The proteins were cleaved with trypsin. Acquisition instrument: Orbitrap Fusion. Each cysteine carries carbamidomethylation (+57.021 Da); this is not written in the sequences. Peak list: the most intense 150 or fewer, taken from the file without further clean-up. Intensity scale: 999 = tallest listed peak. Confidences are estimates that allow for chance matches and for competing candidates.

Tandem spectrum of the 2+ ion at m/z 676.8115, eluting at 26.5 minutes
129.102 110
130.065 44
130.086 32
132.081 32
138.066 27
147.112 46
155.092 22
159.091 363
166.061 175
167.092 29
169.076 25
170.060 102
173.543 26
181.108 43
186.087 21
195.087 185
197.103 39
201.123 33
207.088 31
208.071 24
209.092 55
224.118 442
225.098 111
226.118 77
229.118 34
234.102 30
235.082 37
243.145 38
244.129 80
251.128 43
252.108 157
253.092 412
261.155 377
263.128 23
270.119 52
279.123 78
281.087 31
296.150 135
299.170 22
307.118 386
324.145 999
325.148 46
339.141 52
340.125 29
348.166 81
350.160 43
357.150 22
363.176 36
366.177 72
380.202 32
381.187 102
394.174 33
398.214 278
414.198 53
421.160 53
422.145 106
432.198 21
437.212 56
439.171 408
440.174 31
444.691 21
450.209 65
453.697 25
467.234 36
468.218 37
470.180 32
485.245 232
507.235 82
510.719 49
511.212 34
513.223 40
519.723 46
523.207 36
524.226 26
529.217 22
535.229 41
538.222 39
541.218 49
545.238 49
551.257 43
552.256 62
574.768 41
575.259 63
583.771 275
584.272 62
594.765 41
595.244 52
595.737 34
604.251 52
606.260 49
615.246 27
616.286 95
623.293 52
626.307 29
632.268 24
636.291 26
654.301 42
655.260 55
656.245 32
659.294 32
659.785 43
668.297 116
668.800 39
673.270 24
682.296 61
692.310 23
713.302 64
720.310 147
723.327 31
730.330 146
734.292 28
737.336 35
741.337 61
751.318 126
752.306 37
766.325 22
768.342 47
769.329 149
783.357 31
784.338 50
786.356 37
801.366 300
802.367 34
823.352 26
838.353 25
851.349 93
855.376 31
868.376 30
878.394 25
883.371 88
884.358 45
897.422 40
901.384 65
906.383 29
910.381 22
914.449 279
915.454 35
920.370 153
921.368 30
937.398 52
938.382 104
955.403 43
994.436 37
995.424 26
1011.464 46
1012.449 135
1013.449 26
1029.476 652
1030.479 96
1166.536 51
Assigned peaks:
ion	m/z
y(1)	147.112
y(2)	261.155
y(3)	398.214
y(4)	485.245
y(5)	616.286
y(6)	730.330
y(7)	801.366
y(8)	914.449
y(9)	1029.476
y(10)	1166.536
y(10)++	583.771
b(2)	324.145
b(3)	439.171
b(4)	552.256
b(5)	623.293
b(6)	737.336
b(7)	868.376
b(8)	955.403
y(1)-H2O	129.102
y(1)-NH3	130.086
y(2)-H2O	243.145
y(2)-NH3	244.129
y(3)-H2O	380.202
y(3)-NH3	381.187
y(4)-H2O	467.234
y(4)-NH3	468.218
y(6)-NH3	713.302
y(7)-H2O	783.357
y(7)-NH3	784.338
y(8)-NH3	897.422
y(9)-H2O	1011.464
y(9)-NH3	1012.449
y(10)-H2O++	574.768
y(10)-NH3++	575.259
b(3)-H2O	421.160
b(6)-NH3	720.310
b(7)-NH3	851.349
b(8)-H2O	937.398
b(8)-NH3	938.382
b(9)-NH3++	538.222
b(10)-NH3++	595.244
a(2)	296.150
precursor-NH3++	668.297
internal-AN	186.087
internal-SH-CO	197.103
internal-DI-CO	201.123
internal-SH-H2O	207.088
internal-SH	225.098
internal-DI	229.118
internal-HN	252.108
internal-HD	253.092
internal-IAN	299.170
internal-SHN	339.141
internal-HDI	366.177
internal-DIAN	414.198
internal-HDIA	437.212
internal-NMSH	470.180
imm W	159.091
b(2) M+1	325.148
b(3) M+1	440.174
y(10)++ M+1	584.272
precursor-NH3++ M+1	668.800
y(7) M+1	802.367
y(8) M+1	915.454
y(9)-NH3 M+1	1013.449
y(9) M+1	1030.479
First choice: WHDIANMSHNK (99%)
Calculated monoisotopic mass: 1351.6092 Da
Mass error: -0.5 ppm
Explained intensity: 63%
Organism: Homo sapiens
Precursor neutral mass: 1351.608 Da
Residues the ladder does not order: none